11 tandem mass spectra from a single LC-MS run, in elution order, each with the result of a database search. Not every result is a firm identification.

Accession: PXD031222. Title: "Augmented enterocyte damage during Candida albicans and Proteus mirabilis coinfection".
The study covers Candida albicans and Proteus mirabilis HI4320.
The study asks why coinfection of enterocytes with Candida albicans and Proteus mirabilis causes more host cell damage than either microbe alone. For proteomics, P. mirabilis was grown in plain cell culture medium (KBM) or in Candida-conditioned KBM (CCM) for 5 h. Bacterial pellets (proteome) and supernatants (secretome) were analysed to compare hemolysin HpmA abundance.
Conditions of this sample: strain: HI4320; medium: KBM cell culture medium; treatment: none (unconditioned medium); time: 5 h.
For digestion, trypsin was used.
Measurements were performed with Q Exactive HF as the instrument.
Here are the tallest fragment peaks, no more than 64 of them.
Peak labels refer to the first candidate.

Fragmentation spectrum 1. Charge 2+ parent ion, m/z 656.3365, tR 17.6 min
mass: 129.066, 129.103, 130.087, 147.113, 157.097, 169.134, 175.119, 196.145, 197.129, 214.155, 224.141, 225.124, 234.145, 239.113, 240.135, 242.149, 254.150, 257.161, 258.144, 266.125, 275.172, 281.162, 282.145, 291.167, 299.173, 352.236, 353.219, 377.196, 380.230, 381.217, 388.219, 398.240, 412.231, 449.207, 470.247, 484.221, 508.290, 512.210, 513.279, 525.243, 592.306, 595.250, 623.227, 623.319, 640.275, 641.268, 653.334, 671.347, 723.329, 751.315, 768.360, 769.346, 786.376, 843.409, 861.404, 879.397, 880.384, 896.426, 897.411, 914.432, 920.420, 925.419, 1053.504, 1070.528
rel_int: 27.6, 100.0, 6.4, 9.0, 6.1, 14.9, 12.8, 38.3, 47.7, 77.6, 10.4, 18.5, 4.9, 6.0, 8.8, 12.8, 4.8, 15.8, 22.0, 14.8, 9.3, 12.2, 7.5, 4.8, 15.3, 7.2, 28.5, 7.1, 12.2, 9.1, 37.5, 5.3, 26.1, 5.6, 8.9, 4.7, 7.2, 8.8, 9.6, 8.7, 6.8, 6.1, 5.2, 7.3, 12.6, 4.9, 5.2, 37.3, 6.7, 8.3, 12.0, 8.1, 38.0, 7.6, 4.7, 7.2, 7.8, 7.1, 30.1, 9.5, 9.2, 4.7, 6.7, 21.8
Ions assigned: 147.113 -> y1 +K, 275.172 -> y2 +Q, 412.231 -> y3 +H, 513.279 -> y4 +T, 671.347 -> y6 +GT, 786.376 -> y7 +N[Deamidated], 914.432 -> y8 +Q, 1070.528 -> y10 +GV, 592.306 -> y11++ +I, 242.149 -> b2 +QI, 299.173 -> b3 +G, 398.240 -> b4 +V, 129.103 -> y1-H2O, 130.087 -> y1-NH3, 257.161 -> y2-H2O, 258.144 -> y2-NH3, 653.334 -> y6-H2O, 768.360 -> y7-H2O, 769.346 -> y7-NH3, 896.426 -> y8-H2O, 897.411 -> y8-NH3, 449.207 -> y8-NH3++, 1053.504 -> y10-NH3, 224.141 -> b2-H2O, 225.124 -> b2-NH3, 281.162 -> b3-H2O, 282.145 -> b3-NH3, 380.230 -> b4-H2O, 381.217 -> b4-NH3, 508.290 -> b5-H2O, 623.319 -> b6-H2O, 214.155 -> a2, 157.097 -> internal GV, 239.113 -> internal TH, 266.125 -> internal HQ
Interpretation: QIGVQN[Deamidated]GTTHQK
Confidence in the match: 99%
PTMs: deamidation on N6
Molecular formula: C54H90N18O20
Backbone bonds with an ion: 10 of 11
Protein's organism: Proteus mirabilis

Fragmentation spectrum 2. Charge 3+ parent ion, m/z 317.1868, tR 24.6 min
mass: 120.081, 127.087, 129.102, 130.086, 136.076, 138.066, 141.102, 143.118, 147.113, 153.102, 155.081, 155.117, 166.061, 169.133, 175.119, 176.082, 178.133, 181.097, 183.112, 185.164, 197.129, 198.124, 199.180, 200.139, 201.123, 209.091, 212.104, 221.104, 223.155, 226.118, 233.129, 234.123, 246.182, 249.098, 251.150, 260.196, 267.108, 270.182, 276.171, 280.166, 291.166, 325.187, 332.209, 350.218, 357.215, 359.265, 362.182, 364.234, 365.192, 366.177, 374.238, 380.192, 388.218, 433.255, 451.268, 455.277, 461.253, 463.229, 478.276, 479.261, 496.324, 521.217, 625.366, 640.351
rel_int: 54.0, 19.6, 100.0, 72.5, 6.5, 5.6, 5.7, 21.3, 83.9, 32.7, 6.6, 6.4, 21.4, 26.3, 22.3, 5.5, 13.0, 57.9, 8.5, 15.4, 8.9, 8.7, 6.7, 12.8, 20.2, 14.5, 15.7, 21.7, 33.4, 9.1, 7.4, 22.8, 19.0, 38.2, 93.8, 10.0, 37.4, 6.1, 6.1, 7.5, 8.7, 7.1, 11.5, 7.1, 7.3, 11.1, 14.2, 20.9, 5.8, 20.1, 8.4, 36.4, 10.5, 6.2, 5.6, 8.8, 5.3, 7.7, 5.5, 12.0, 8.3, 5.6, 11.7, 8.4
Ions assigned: 147.113 -> y1 +K, 246.182 -> y2 +V, 359.265 -> y3 +L, 496.324 -> y4 +H, 625.366 -> y5 +E, 155.081 -> b1 +[Delta:H(2)C(2)]-Q, 226.118 -> b2 +A, 325.187 -> b3 +V, 129.102 -> y1-H2O, 130.086 -> y1-NH3, 209.091 -> b2-NH3, 127.087 -> a1, 198.124 -> a2, 350.218 -> internal HLV, 362.182 -> internal EHL-H2O, 366.177 -> internal VEH, 380.192 -> internal EHL, 479.261 -> internal VEHL
Interpretation: [Delta:H(2)C(2)]-QAVEHLVK
Confidence in the match: 85%
PTMs: an acetaldehyde adduct on the N-terminus
Backbone bonds with an ion: 7 of 7
Protein's organism: Proteus mirabilis

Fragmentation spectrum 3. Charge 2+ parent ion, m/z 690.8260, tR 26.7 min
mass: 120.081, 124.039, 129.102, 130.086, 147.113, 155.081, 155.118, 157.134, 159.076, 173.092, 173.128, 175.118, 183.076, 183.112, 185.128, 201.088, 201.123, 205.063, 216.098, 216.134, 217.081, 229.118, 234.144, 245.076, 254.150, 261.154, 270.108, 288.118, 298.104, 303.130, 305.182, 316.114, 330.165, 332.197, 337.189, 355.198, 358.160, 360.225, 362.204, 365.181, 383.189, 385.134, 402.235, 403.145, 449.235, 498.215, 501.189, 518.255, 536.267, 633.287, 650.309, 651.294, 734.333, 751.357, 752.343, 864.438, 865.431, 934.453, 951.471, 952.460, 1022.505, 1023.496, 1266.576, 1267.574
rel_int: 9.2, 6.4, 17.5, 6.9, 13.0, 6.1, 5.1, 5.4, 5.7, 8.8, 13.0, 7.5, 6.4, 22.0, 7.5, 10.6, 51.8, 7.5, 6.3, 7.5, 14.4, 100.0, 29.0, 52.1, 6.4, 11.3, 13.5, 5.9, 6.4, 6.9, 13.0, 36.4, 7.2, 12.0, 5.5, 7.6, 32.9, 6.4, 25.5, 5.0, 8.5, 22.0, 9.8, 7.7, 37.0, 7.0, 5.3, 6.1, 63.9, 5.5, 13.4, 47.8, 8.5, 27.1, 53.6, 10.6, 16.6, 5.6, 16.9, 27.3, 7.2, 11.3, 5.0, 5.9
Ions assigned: 147.113 -> y1 +K, 234.144 -> y2 +S, 305.182 -> y3 +A, 362.204 -> y4 +G, 449.235 -> y5 +S, 536.267 -> y6 +S, 651.294 -> y7 +N[Deamidated], 752.343 -> y8 +T, 865.431 -> y9 +L, 952.460 -> y10 +S, 1023.496 -> y11 +A, 1267.574 -> y13 +DE, 229.118 -> b2 +ID, 358.160 -> b3 +E, 129.102 -> y1-H2O, 130.086 -> y1-NH3, 216.134 -> y2-H2O, 518.255 -> y6-H2O, 633.287 -> y7-H2O, 734.333 -> y8-H2O, 934.453 -> y10-H2O, 498.215 -> b5-H2O, 201.123 -> a2, 330.165 -> a3, 159.076 -> internal AS, 173.092 -> internal EA-CO, 183.076 -> internal EA-H2O, 201.088 -> internal EA, 216.098 -> internal SGA, 217.081 -> internal TN[Deamidated], 245.076 -> internal DE, 270.108 -> internal EAS-H2O, 288.118 -> internal EAS, 298.104 -> internal DEA-H2O, 303.130 -> internal SSGA, 316.114 -> internal DEA, 403.145 -> internal DEAS
Interpretation: IDEASLTN[Deamidated]SSGASK
Confidence in the match: 95%
PTMs: deamidation on N8
Molecular formula: C55H93N15O26
Backbone bonds with an ion: 13 of 13
Protein's organism: Proteus mirabilis

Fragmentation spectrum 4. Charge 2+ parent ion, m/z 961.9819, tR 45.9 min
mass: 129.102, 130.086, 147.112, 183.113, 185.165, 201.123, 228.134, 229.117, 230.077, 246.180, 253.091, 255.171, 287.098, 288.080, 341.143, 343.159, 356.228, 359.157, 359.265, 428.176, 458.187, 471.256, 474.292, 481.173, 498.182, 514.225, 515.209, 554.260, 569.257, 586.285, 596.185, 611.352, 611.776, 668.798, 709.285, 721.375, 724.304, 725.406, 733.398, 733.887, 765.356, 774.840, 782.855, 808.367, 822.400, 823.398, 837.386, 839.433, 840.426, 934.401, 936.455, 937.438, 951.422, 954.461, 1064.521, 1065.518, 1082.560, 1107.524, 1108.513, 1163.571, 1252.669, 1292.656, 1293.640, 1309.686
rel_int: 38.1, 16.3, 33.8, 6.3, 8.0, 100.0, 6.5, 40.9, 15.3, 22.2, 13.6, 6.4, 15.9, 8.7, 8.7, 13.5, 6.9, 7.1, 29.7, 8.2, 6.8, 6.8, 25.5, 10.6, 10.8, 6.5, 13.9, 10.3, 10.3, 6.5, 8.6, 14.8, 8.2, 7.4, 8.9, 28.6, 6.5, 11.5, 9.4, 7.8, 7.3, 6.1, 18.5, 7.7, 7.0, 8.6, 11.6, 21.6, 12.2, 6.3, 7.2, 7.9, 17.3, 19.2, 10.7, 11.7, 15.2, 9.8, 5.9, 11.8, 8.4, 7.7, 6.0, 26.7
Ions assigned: 147.112 -> y1 +K, 246.180 -> y2 +V, 359.265 -> y3 +L, 474.292 -> y4 +D, 611.352 -> y5 +H, 839.433 -> y7 +NN, 954.461 -> y8 +D, 1082.560 -> y9 +K, 1252.669 -> y11 +GL, 1309.686 -> y12 +G, 733.398 -> y14++ +GV, 229.117 -> b2 +DL, 343.159 -> b3 +N, 458.187 -> b4 +N[Deamidated], 515.209 -> b5 +G, 782.855 -> b15++, 129.102 -> y1-H2O, 130.086 -> y1-NH3, 822.400 -> y7-NH3, 936.455 -> y8-H2O, 937.438 -> y8-NH3, 1065.518 -> y9-NH3, 1292.656 -> y12-NH3, 498.182 -> b5-NH3, 823.398 -> b9-H2O, 201.123 -> a2, 228.134 -> internal LN, 230.077 -> internal NN[Deamidated], 253.091 -> internal HD, 287.098 -> internal NN[Deamidated]G, 356.228 -> internal GGLK, 471.256 -> internal LKDN
Interpretation: DLNN[Deamidated]GVGGLKDNNHDLVK
Confidence in the match: 95%
PTMs: deamidation on N4
Molecular formula: C80H131N25O30
Backbone bonds with an ion: 14 of 17

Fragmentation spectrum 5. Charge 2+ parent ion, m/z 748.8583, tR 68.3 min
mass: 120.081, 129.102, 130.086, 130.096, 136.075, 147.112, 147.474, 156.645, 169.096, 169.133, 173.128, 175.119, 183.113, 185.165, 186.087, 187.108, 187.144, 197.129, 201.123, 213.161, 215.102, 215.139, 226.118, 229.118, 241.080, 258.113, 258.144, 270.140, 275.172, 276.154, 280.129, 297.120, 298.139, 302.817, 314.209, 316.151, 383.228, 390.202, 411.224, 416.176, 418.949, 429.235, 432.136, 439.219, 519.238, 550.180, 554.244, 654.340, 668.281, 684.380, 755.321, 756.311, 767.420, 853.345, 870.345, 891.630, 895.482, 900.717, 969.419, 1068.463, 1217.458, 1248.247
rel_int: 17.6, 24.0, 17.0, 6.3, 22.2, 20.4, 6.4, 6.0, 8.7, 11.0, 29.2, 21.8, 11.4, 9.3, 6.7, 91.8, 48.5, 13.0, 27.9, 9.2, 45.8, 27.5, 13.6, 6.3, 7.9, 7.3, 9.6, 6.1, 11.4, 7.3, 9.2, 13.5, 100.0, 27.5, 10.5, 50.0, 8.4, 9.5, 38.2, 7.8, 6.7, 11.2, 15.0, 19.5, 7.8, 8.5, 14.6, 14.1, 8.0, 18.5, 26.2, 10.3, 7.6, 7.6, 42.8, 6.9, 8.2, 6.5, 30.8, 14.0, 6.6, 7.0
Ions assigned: 147.112 -> y1 +K, 276.154 -> y2 +E, 439.219 -> y3 +Y, 554.244 -> y4 +D, 668.281 -> y5 +N, 755.321 -> y6 +S, 870.345 -> y7 +N[Deamidated], 969.419 -> y8 +V, 1068.463 -> y9 +V, 215.102 -> b2 +DV, 316.151 -> b3 +T, 429.235 -> b4 +I, 129.102 -> y1-H2O, 130.086 -> y1-NH3, 258.144 -> y2-H2O, 298.139 -> b3-H2O, 411.224 -> b4-H2O, 187.108 -> a2, 173.128 -> internal VT-CO, 183.113 -> internal VT-H2O, 185.165 -> internal IV-CO, 187.144 -> internal TI-CO, 197.129 -> internal TI-H2O, 201.123 -> internal VT, 213.161 -> internal IV, 215.139 -> internal TI, 314.209 -> internal VTI, 416.176 -> internal VN[Deamidated]SN, 432.136 -> internal N[Deamidated]SND, 136.075 -> immonium Y
Interpretation: DVTIVVN[Deamidated]SNDYEK
Confidence in the match: 95%
PTMs: deamidation on N7
Molecular formula: C64H101N15O26
Backbone bonds with an ion: 11 of 12
Protein's organism: Proteus mirabilis

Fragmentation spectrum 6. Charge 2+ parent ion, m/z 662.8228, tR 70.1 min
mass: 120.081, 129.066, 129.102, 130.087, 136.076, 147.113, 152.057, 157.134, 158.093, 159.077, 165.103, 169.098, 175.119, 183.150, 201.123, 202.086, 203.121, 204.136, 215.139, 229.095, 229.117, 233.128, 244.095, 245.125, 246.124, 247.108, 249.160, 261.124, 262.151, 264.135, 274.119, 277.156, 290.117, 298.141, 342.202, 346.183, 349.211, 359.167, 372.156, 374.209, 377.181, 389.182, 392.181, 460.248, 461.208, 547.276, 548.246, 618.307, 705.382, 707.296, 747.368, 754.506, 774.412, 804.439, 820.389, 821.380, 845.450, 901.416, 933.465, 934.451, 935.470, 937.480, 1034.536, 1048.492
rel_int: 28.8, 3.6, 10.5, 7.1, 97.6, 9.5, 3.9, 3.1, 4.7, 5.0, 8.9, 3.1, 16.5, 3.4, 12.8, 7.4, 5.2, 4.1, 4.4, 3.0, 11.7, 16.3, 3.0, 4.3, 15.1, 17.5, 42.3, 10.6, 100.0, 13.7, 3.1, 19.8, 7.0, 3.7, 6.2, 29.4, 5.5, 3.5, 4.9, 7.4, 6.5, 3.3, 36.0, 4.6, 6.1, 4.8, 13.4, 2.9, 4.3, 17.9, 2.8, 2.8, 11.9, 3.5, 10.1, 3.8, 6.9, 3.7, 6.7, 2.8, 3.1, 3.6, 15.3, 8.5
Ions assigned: 175.119 -> y1 +R, 262.151 -> y2 +S, 377.181 -> y3 +N[Deamidated], 707.296 -> y6 +SNE, 933.465 -> y8 +LI, 1048.492 -> y9 +D, 277.156 -> b2 +YL, 392.181 -> b3 +D, 705.382 -> b6 +LIS, 158.093 -> y1-NH3, 245.125 -> y2-NH3, 359.167 -> y3-H2O, 249.160 -> a2, 201.123 -> internal IS, 229.117 -> internal LD, 244.095 -> internal NE, 342.202 -> internal LDL, 136.076 -> immonium Y
Interpretation: YLDLISNEN[Deamidated]SR
Confidence in the match: 98%
PTMs: deamidation on N9
Molecular formula: C56H89N15O22
Backbone bonds with an ion: 7 of 10
Protein's organism: Proteus mirabilis

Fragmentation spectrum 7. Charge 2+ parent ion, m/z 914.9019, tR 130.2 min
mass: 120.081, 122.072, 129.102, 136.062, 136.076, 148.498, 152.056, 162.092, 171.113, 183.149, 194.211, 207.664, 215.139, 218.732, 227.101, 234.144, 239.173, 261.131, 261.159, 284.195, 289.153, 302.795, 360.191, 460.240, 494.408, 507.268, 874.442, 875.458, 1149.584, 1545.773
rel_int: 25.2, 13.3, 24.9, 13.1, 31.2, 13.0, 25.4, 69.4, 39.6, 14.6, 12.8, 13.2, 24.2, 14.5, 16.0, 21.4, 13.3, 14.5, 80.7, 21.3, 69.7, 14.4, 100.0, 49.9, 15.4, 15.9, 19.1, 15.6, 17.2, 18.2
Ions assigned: 234.144 -> y2 +SK, 460.240 -> y4 +PE, 289.153 -> b2 +[Delta:H(2)C(2)]-VY, 360.191 -> b3 +A, 129.102 -> y1-H2O, 261.159 -> a2, 171.113 -> internal LG, 227.101 -> internal EP, 120.081 -> immonium F, 136.076 -> immonium Y
Interpretation: [Delta:H(2)C(2)]-VYAFLGDGEM[Oxidation]DEPESK
Confidence in the match: 40%

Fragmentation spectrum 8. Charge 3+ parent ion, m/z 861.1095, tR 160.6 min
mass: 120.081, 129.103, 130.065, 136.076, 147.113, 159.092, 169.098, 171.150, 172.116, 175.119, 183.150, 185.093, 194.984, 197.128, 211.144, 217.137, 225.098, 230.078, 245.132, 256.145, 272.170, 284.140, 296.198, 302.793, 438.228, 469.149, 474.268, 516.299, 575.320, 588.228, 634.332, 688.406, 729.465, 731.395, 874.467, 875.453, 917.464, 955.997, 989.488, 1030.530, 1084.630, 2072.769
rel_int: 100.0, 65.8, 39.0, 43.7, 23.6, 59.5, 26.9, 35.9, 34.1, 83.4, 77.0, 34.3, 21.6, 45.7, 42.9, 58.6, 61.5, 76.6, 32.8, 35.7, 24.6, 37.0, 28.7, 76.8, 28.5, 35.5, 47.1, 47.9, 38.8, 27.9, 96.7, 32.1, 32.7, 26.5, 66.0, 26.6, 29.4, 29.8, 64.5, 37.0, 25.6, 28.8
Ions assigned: 175.119 -> y1 +R, 474.268 -> y4 +GIE, 575.320 -> y5 +T, 688.406 -> y6 +L, 874.467 -> y8 +GE, 989.488 -> y9 +D, 225.098 -> b2 +SH, 634.332 -> b6, 731.395 -> b7 +P, 917.464 -> b8 +W, 296.198 -> internal PVV, 120.081 -> immonium F, 159.092 -> immonium W
Interpretation: SHPVVNPWLVVSFEDGELTGIER at M+1
Confidence in the match: 99%
PTMs: none
Molecular formula: C117H178N30O36
Backbone bonds with an ion: 10 of 22
Protein's organism: Proteus mirabilis

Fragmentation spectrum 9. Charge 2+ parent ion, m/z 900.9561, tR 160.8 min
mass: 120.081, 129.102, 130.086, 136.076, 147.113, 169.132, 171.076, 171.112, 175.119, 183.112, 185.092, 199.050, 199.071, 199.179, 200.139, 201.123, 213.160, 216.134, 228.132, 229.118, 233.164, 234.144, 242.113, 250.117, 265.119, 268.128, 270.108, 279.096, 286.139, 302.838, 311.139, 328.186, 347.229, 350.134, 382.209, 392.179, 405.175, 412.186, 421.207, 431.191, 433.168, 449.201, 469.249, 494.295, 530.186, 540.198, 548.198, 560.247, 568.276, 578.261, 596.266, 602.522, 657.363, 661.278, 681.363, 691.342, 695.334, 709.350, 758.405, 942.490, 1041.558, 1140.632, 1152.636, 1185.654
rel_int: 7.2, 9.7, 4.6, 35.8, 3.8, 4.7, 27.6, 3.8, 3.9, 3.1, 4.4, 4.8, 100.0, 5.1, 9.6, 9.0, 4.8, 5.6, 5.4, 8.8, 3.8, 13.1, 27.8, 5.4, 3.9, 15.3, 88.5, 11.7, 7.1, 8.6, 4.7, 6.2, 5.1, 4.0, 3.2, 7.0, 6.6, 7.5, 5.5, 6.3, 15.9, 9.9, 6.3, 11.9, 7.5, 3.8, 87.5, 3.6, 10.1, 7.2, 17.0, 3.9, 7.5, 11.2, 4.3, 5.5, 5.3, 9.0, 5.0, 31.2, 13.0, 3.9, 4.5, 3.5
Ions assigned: 147.113 -> y1 +K, 234.144 -> y2 +S, 347.229 -> y3 +I, 494.295 -> y4 +F, 657.363 -> y5 +Y, 758.405 -> y6 +T, 942.490 -> y8 +PS, 1041.558 -> y9 +V, 1140.632 -> y10 +V, 199.071 -> b2 +[Delta:H(2)C(2)]-DG, 270.108 -> b3 +A, 433.168 -> b4 +Y, 548.198 -> b5 +D, 661.278 -> b6 +L, 129.102 -> y1-H2O, 130.086 -> y1-NH3, 216.134 -> y2-H2O, 530.186 -> b5-H2O, 171.076 -> a2, 242.113 -> a3, 405.175 -> a4, 183.112 -> internal IS-H2O, 185.092 -> internal PS, 201.123 -> internal IS, 213.160 -> internal LV, 229.118 -> internal DL, 265.119 -> internal TY, 268.128 -> internal PST-H2O, 279.096 -> internal YD, 286.139 -> internal PST, 311.139 -> internal YF, 328.186 -> internal DLV, 350.134 -> internal AYD, 392.179 -> internal YDL, 412.186 -> internal TYF, 449.201 -> internal PSTY, 596.266 -> internal PSTYF, 709.350 -> internal PSTYFI, 120.081 -> immonium F, 136.076 -> immonium Y
Interpretation: [Delta:H(2)C(2)]-DGAYDLVVPSTYFISK
Confidence in the match: 90%
PTMs: an acetaldehyde adduct on the N-terminus
Backbone bonds with an ion: 13 of 15
Protein's organism: Proteus mirabilis

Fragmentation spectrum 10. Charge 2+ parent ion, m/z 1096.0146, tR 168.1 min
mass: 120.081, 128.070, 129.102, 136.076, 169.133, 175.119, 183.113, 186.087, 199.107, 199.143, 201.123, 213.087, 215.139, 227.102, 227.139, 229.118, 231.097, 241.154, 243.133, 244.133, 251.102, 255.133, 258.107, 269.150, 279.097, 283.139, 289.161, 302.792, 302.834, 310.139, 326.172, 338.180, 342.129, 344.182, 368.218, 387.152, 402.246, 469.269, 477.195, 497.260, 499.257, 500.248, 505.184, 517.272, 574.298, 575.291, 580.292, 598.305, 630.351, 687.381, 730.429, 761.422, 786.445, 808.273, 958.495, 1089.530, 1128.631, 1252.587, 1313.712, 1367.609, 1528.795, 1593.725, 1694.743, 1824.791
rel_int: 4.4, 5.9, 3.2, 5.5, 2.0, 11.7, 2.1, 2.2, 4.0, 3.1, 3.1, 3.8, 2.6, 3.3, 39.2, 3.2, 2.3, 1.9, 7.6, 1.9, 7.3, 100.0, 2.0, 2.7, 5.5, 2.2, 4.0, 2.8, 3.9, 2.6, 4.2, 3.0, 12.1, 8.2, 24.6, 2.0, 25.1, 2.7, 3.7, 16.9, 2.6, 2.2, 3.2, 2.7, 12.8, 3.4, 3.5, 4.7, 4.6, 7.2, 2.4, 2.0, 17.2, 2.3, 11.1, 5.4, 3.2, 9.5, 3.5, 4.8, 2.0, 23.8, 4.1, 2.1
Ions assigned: 175.119 -> y1 +R, 289.161 -> y2 +N, 402.246 -> y3 +L, 517.272 -> y4 +D, 574.298 -> y5 +G, 687.381 -> y6 +I, 786.445 -> y7 +V, 958.495 -> y9 +GD, 1089.530 -> y10 +M, 1252.587 -> y11 +Y, 1367.609 -> y12 +D, 1593.725 -> y14 +PE, 1694.743 -> y15 +T, 255.133 -> b2 +[Delta:H(2)C(2)]-VE, 368.218 -> b3 +I, 497.260 -> b4 +E, 598.305 -> b5 +T, 499.257 -> y4-H2O, 500.248 -> y4-NH3, 580.292 -> b5-H2O, 227.139 -> a2, 199.107 -> internal TP, 201.123 -> internal DL-CO, 213.087 -> internal ET-H2O, 215.139 -> internal EI-CO, 227.102 -> internal PE, 229.118 -> internal DL, 231.097 -> internal ET, 243.133 -> internal EI, 251.102 -> internal DY-CO, 279.097 -> internal DY, 326.172 -> internal IET-H2O, 342.129 -> internal PED, 344.182 -> internal IET, 136.076 -> immonium Y
Interpretation: [Delta:H(2)C(2)]-VEIETPEDYMGDVIGDLNR
Confidence in the match: 85%
PTMs: an acetaldehyde adduct on the N-terminus
Backbone bonds with an ion: 15 of 18
Protein's organism: Proteus mirabilis

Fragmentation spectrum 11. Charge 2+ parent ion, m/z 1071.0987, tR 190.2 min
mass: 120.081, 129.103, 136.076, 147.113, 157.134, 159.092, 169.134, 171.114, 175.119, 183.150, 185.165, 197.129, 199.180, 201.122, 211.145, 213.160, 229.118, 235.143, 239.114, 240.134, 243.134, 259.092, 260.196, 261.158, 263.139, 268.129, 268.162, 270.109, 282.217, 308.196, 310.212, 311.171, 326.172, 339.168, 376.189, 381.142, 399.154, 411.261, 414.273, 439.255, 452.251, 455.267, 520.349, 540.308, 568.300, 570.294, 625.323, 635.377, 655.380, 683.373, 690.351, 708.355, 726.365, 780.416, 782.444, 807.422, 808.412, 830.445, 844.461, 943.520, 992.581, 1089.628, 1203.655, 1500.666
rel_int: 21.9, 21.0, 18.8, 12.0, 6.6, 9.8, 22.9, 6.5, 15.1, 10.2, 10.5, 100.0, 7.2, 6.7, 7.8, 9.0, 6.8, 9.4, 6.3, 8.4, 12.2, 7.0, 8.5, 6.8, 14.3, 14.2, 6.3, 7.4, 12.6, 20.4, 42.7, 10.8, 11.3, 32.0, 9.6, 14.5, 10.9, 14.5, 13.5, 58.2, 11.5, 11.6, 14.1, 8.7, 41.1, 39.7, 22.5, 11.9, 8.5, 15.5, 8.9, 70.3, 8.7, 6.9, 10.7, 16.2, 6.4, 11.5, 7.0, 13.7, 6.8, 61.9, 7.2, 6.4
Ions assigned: 147.113 -> y1 +K, 260.196 -> y2 +L, 520.349 -> y4 +LF, 635.377 -> y5 +D, 782.444 -> y6 +F, 992.581 -> y8 +PI, 1089.628 -> y9 +P, 197.129 -> b2 +[Delta:H(2)C(2)]-LG, 310.212 -> b3 +I, 439.255 -> b4 +E, 568.300 -> b5 +E, 625.323 -> b6 +G, 726.365 -> b7 +T, 129.103 -> y1-H2O, 708.355 -> b7-H2O, 807.422 -> b8-H2O, 169.134 -> a2, 282.217 -> a3, 411.261 -> a4, 171.114 -> internal GI, 183.150 -> internal PI-CO, 185.165 -> internal VL-CO, 201.122 -> internal TV, 211.145 -> internal PI, 213.160 -> internal VL, 229.118 -> internal DL, 243.134 -> internal IE, 259.092 -> internal EE, 261.158 -> internal IF, 308.196 -> internal PPI, 376.189 -> internal IFD, 455.267 -> internal PPIF, 570.294 -> internal PPIFD, 683.373 -> internal PPIFDL, 120.081 -> immonium F
Interpretation: [Delta:H(2)C(2)]-LGIEEGTVLNPPIFDLFLK
Confidence in the match: 90%
PTMs: an acetaldehyde adduct on the N-terminus
Backbone bonds with an ion: 13 of 18
Protein's organism: Proteus mirabilis